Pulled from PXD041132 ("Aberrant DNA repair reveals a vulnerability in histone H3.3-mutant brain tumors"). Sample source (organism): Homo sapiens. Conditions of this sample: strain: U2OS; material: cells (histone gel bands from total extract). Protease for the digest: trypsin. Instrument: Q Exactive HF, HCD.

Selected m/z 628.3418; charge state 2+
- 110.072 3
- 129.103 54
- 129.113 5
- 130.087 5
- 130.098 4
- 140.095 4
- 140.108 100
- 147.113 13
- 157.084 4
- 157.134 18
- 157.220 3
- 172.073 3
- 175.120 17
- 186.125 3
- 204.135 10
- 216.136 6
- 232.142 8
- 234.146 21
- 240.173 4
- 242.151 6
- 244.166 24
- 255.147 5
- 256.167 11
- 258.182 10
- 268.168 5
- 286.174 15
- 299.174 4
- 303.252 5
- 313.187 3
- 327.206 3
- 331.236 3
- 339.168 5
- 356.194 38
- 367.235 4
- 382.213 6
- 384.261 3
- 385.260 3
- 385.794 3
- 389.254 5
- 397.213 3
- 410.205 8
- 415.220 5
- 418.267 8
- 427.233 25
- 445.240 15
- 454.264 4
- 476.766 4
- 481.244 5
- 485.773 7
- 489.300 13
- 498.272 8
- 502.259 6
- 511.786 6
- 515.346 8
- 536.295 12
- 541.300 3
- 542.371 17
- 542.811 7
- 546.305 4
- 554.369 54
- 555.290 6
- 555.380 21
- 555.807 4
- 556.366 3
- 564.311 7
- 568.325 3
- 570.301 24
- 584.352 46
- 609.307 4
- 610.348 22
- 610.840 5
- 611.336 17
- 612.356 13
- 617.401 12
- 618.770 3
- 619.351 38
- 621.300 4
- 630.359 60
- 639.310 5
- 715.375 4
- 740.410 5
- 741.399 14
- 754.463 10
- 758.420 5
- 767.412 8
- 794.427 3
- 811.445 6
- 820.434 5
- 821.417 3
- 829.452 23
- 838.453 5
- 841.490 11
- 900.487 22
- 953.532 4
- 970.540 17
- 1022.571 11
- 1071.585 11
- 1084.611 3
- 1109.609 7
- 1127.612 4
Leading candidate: GNK(+56.03)AAQPGSGKGK
Match confidence: 0.90
Mods: propionylation on K3; Molecular formula: C52H90N18O18; Monoisotopic mass: 1254.6680 Da; Mass error: +0.8 ppm; Matched intensity: 31%; Cleavages seen: 8 of 12; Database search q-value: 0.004; From protein: Lupus La protein (SSB, P05455); Protein positions: 342-354; Protein's organism: Homo sapiens; Residues whose order the peaks leave open: G1-N2, P7-S9, G10-K11
Peaks accounted for: y1-H2O 129.103 | y1-NH3 130.087 | y1 147.113 | b2 172.073 | y2-H2O 186.125 | y2 204.135 | int. K(+56.03)AA 327.206 | b3-NH3 339.168 | b3 356.194 | y4 389.254 | b4-NH3 410.205 | b4 427.233 | b5-NH3 481.244 | b5 498.272 | y11++ 542.811 | b12++ 555.290 | b6-NH3 609.307 | y7-H2O 612.356 | y7 630.359 | y8-H2O 740.410 | y8-NH3 741.399 | y8 758.420 | y9-H2O 811.445 | y9 829.452 | y10 900.487 | y11 1084.611